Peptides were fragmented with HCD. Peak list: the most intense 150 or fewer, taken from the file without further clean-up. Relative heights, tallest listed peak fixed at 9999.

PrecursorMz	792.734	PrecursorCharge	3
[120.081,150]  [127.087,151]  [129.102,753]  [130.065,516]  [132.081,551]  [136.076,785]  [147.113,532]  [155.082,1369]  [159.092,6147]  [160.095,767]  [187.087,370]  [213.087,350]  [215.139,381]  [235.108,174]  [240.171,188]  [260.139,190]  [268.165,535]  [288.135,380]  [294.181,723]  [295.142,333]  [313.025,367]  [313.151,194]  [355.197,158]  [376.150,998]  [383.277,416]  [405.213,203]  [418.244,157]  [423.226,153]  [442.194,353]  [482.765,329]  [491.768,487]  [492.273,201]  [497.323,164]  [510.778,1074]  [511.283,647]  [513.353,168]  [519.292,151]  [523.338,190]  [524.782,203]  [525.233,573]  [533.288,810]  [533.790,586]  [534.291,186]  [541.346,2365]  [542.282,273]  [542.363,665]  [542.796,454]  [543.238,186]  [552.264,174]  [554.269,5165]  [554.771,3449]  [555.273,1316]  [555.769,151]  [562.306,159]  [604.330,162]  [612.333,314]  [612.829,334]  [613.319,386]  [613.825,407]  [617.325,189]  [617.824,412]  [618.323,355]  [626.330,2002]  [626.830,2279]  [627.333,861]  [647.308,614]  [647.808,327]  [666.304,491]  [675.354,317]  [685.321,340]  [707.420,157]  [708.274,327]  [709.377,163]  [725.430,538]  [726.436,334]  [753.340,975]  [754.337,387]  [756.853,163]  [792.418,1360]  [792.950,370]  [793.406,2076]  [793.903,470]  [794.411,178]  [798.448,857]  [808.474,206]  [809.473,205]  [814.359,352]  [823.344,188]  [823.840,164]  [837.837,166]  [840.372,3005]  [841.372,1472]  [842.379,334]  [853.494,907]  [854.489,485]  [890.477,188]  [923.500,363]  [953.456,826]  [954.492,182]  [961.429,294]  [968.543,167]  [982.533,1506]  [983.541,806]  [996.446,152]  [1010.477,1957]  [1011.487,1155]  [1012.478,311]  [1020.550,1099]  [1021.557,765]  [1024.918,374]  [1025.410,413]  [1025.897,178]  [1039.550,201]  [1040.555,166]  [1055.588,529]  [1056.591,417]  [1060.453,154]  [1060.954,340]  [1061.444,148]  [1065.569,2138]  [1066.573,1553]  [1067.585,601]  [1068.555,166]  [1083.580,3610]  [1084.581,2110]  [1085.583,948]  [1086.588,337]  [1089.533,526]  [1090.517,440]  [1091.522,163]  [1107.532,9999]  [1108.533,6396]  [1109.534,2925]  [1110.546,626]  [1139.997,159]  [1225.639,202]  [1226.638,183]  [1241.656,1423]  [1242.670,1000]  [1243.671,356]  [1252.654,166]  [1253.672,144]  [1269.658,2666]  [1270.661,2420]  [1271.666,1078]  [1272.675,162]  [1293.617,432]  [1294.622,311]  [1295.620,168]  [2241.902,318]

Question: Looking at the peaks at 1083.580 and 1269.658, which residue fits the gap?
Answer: A gap of 186.078 fits tryptophan (W), residue mass 186.079.

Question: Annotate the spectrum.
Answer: 147.113 [y1], 294.181 [y2], 423.226 [y3], 552.264 [y4], 666.304 [y5], 753.340 [y6], 840.372 [y7], 953.456 [y8], 1010.477 [y9], 1107.532 [y10], 554.269 [y10²⁺], 1293.617 [y11], 647.308 [y11²⁺], 383.277 [b3], 541.346 [b5], 725.430 [b7], 853.494 [b8], 982.533 [b9], 491.768 [b9²⁺], 1083.580 [b10], 1269.658 [b11], 129.102 [y1-H2O], 405.213 [y3-H2O], 823.344 [y7-NH3], 127.087 [b2-NH3²⁺], 523.338 [b5-H2O], 707.420 [b7-H2O], 418.244 [b8-H2O²⁺], 482.765 [b9-H2O²⁺], 1065.569 [b10-H2O], 533.288 [b10-H2O²⁺], 626.330 [b11-H2O²⁺], 513.353 [a5], 1055.588 [a10], 1241.656 [a11], 155.082 [internal PG], 260.139 [internal TW-CO], 268.165 [internal PGI], 288.135 [internal TW], 295.142 [internal PSQ-H2O], 313.151 [internal PSQ], 355.197 [internal PGIS], 442.194 [internal PSQE], 543.238 [internal PSQET], 120.081 [imm. F], 159.092 [imm. W], 160.095 [imm. W+i], 492.273 [b9²⁺+i], 533.790 [b10-H2O²⁺+i], 534.291 [b10-H2O²⁺+2i], 554.771 [y10²⁺+i], 555.273 [y10²⁺+2i], 626.830 [b11-H2O²⁺+i], 627.333 [b11-H2O²⁺+2i], 647.808 [y11²⁺+i], 726.436 [b7+i], 754.337 [y6+i], 841.372 [y7+i], 842.379 [y7+2i], 983.541 [b9+i], 1011.487 [y9+i], 1056.591 [a10+i], 1066.573 [b10-H2O+i], 1067.585 [b10-H2O+2i], 1084.581 [b10+i], 1085.583 [b10+2i], 1086.588 [b10+3i], 1108.533 [y10+i], 1109.534 [y10+2i], 1110.546 [y10+3i], 1242.670 [a11+i], 1243.671 [a11+2i], 1270.661 [b11+i], 1271.666 [b11+2i], 1272.675 [b11+3i], 1294.622 [y11+i], 1295.620 [y11+2i]

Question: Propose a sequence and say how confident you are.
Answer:
1. RLLGTPSQETWPGISSNEEFK - 0.99